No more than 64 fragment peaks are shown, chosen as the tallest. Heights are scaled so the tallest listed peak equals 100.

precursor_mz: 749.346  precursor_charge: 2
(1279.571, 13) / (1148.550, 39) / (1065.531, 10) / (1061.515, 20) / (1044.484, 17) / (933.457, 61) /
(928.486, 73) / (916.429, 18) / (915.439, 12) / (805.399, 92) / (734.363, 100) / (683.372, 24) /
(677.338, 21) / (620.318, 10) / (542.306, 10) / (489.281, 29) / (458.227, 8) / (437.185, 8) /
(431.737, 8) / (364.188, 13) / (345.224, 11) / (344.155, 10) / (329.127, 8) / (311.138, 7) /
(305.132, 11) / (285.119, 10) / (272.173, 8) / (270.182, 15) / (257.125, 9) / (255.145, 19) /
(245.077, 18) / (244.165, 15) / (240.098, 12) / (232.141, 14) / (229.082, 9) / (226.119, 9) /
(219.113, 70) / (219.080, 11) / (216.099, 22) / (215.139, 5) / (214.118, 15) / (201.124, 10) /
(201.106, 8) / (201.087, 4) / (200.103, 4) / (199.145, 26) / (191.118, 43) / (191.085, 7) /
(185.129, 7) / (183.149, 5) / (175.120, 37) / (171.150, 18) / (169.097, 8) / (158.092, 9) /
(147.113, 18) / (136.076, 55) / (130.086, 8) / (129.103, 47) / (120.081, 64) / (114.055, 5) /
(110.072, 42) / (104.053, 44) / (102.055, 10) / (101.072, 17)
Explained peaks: {"175.120": "y1 +R", "232.141": "y2 +G", "345.224": "y3 +L", "489.281": "y5 +GS", "620.318": "y6 +M", "677.338": "y7 +G", "734.363": "y8 +G", "805.399": "y9 +A", "933.457": "y10 +Q", "1061.515": "y11 +Q", "1148.550": "y12 +S", "219.113": "b2 +FA", "437.185": "b4 +MS", "158.092": "y1-NH3", "915.439": "y10-H2O", "916.429": "y10-NH3", "458.227": "y10-H2O²⁺", "1044.484": "y11-NH3", "191.118": "a2", "191.085": "internal MS-CO", "200.103": "internal QA", "201.124": "internal SL", "216.099": "internal SQ", "219.080": "internal MS", "257.125": "internal QQ", "344.155": "internal SQQ", "101.072": "imm(Q)", "104.053": "imm(M)", "120.081": "imm(F)"}
Peptide: FAMSQQAGGMGSLGR, almost certain, 99%
Molecular formula: C61H100N20O20S2
Calculated monoisotopic mass: 1496.6864 Da
Matched intensity: 59%
Source protein: MIF4G domain-containing protein (NCU07868, U9WGE0)
Organism: Neurospora crassa
Residues the ladder does not order: F1-A2, G11-S12

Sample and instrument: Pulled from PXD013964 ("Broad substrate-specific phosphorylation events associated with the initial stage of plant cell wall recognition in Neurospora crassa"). The sample was taken from Neurospora crassa. Enzymatic digestion was performed using trypsin. Instrument = Q Exactive.